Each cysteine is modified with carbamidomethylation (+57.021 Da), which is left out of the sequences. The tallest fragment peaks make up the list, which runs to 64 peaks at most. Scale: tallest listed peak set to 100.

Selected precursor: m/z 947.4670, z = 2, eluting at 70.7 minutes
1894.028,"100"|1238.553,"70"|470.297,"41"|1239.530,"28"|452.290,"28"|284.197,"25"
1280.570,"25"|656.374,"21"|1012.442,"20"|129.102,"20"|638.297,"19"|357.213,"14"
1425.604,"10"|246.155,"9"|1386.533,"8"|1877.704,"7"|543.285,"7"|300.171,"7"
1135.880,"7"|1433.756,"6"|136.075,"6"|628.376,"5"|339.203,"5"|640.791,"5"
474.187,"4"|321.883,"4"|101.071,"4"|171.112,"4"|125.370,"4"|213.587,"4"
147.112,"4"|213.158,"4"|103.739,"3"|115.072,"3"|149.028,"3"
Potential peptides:
1) LDKLWPEPYNPCSFK | 0.90
Modified residues: only the fixed ones
Elemental formula: C89H128N20O24S
Calculated mass: 1892.9131 Da
Share of listed intensity explained: 48%
Bond coverage: 6 of 14
Neutral mass: 1892.919 Da
Stretches of unproven order: L1-K3, P6-E7, P8-N10, P11-F14
Interpreted peaks:
| m/z | ion |
|---|---|
| 147.11 | y1 |
| 638.30 | y5 |
| 1012.44 | y8 |
| 1238.55 | y10 |
| 357.21 | b3 |
| 470.30 | b4 |
| 656.37 | b5 |
| 129.10 | y1-H2O |
| 339.20 | b3-H2O |
| 452.29 | b4-H2O |
| 300.17 | internal LW |
| 136.08 | Y immonium |

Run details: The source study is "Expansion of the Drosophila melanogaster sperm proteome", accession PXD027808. Sample source (organism): Drosophila melanogaster. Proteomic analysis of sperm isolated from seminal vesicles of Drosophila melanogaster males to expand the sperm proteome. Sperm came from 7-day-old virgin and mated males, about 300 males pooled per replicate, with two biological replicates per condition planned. Sample details: strain: w1118; material: sperm from seminal vesicles; time: 7 days old; medium: cornmeal medium. Protease: trypsin. MS used: Q Exactive.